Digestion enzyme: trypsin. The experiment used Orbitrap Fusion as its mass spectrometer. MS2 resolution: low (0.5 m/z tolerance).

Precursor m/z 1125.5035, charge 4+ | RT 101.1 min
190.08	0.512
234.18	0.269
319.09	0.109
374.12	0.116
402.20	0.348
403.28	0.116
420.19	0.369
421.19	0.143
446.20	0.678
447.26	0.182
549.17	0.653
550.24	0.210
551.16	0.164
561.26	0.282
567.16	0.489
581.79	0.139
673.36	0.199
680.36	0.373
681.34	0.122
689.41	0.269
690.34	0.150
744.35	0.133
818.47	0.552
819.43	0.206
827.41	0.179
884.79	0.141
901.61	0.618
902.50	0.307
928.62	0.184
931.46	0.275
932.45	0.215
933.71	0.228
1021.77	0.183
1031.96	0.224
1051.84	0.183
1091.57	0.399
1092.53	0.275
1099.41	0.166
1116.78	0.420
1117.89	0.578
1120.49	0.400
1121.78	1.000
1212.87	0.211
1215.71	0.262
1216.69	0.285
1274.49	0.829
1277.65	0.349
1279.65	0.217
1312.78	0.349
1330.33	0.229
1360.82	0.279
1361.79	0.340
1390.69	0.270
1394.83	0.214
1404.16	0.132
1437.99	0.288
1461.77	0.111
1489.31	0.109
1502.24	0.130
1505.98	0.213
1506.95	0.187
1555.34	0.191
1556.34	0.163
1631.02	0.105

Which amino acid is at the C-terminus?
Lysine, symbol K.

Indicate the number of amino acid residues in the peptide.
39 amino acid residues.

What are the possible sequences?
[+42.0106]-M[+15.9949]ETFLFTSESVNEGHPDKLC[+57.0215]DQISDAVLDAC[+57.0215]LEQDPDSK
Confidence: 0.99

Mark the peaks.
190.08,b1
234.18,y2
319.09,b2
402.20,b3-H2O
403.28,b3-H2O iso1
420.19,b3
421.19,b3 iso1
446.20,y4
447.26,y4 iso1
549.17,b4-H2O
550.24,b4-H2O iso1
561.26,y5
567.16,b4
581.79,y10²⁺
680.36,b5
681.34,b5 iso1
689.41,y6
690.34,y6 iso1
818.47,y7
819.43,y7 iso1
827.41,b6
931.46,y8
1091.57,y9
1092.53,y9 iso1
1277.65,y11
1312.78,b22²⁺
1390.69,y12
1505.98,b26²⁺
1555.34,b27²⁺